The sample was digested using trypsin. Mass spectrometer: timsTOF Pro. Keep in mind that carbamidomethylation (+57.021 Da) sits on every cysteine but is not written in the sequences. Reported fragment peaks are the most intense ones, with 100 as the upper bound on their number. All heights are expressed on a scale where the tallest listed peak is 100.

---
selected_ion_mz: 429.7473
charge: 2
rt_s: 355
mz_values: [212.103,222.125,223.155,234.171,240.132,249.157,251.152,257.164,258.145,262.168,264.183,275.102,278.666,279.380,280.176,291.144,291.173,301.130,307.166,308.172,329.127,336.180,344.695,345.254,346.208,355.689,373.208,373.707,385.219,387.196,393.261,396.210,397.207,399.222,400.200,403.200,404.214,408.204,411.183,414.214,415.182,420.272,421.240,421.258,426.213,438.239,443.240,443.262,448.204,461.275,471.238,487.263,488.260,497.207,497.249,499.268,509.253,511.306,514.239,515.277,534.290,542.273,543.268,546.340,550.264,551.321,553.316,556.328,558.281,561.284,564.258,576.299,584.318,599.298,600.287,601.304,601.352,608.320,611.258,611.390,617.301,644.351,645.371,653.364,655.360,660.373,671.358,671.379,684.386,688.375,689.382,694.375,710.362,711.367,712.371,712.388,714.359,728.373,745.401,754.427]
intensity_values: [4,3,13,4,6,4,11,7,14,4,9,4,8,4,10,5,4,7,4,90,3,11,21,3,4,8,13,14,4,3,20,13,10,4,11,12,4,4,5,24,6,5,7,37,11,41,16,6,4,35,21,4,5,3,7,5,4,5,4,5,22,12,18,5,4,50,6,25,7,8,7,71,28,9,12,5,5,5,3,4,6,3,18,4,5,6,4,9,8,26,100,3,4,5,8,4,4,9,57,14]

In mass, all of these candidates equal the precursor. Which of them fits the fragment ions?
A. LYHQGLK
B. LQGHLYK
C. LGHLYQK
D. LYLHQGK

Best fit: C
Matched b and y ions: 6 for A, 3 for B, 10 for C and 4 for D.

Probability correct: 98%
Assigned peaks: y2-NH3 at 258.145, a3 at 280.176, b3 at 308.172, y5-NH3(2+) at 336.180, y5(2+) at 344.695, y6(2+) at 373.208, a4 at 393.261, internal-HLY at 414.214, precursor-NH3(2+) at 421.240, b4 at 421.258, y3 at 438.239, internal-GHLY at 471.238, y4-NH3 at 534.290, internal-HLYQ at 542.273, y4 at 551.321, a5 at 556.328, b5 at 584.318, y5-NH3 at 671.358, a6 at 684.386, y5 at 688.375, b6-H2O at 694.375, b6 at 712.371, y6-NH3 at 728.373, y6 at 745.401